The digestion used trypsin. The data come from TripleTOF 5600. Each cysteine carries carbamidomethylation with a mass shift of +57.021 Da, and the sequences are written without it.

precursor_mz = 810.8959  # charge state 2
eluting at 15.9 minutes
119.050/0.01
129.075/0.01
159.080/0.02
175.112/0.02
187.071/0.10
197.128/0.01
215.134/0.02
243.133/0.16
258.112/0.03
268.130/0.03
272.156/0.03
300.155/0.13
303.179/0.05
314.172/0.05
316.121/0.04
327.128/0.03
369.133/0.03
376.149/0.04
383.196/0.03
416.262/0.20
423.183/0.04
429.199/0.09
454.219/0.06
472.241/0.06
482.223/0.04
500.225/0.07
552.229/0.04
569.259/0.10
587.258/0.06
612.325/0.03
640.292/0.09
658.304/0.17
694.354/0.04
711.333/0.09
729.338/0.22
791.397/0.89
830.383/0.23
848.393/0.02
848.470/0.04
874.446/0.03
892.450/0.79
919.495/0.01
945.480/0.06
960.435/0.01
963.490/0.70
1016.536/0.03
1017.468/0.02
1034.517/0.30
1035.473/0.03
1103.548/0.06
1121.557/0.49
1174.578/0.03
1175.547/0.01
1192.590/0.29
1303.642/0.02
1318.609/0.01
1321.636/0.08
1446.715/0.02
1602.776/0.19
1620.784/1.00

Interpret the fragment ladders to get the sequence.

The neutral mass is 1619.777 Da for the 2+ precursor at m/z 810.8959.

y series read C-terminus first; origin at water plus a proton (19.018):
y2 303.179: +284.161 = perhaps Q + R (order unknown)
y3 416.262: +113.083 = L/I
y5 694.354: +278.092 = perhaps D + Y, or F + M, or M + M(+15.99) (order unknown)
y6 791.397: +97.043 = P
y7 892.450: +101.053 = T
y8 963.490: +71.040 = A
y9 1034.517: +71.027 = A
y10 1121.557: +87.040 = S
y11 1192.590: +71.033 = A
y12 1321.636: +129.046 = E
Spacing between the final y ion and MH+: 299.15 = perhaps L/I + W (order unknown)

b series, read from the N-terminus, starting from a proton (1.007):
b? 187.071: +186.064 = perhaps W, or A + D, or E + G (order unknown)
b? 300.155: +113.084 = L/I
b? 429.199: +129.044 = E
b? 587.258: +158.059 = perhaps A + S, or G + T (order unknown)
b? 658.304: +71.046 = A
b? 729.338: +71.034 = A
b? 830.383: +101.045 = T
b? 1318.609: +488.226 = a stretch that the mass alone does not identify
MH+ minus water minus the last b ion: 284.16 = perhaps Q + R (order unknown)

So far the sequence reads <gap 186.064>LEASAATP<gap 278.092>L<gap 284.161>, with masses in place of the unread parts. Mass does not tell L from I, so L stands for either.

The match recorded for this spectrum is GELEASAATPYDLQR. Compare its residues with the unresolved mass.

- GE: calculated 186.064, observed 186.064
- YD: calculated 278.090, observed 278.092
- QR: calculated 284.160, observed 284.161
Its calculated mass is 1619.779 Da, and the precursor gives 1619.777.

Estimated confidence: 0.99
Fragment ions: 303.179 [y2 +QR] | 416.262 [y3 +L] | 694.354 [y5 +YD] | 791.397 [y6 +P] | 892.450 [y7 +T] | 963.490 [y8 +A] | 1034.517 [y9 +A] | 1121.557 [y10 +S] | 1192.590 [y11 +A] | 1321.636 [y12 +E] | 187.071 [b2 +GE] | 300.155 [b3 +L] | 429.199 [b4 +E] | 587.258 [b6 +AS] | 658.304 [b7 +A] | 729.338 [b8 +A] | 830.383 [b9 +T] | 1318.609 [b13] | 874.446 [y7-H2O] | 945.480 [y8-H2O] | 1103.548 [y10-H2O] | 1174.578 [y11-H2O] | 1175.547 [y11-NH3] | 1303.642 [y12-H2O] | 482.223 [b5-H2O] | 569.259 [b6-H2O] | 640.292 [b7-H2O] | 711.333 [b8-H2O] | 272.156 [a3] | 1620.784 [p] | 243.133 [internal EL] | 314.172 [internal LEA] | 376.149 [internal PYD]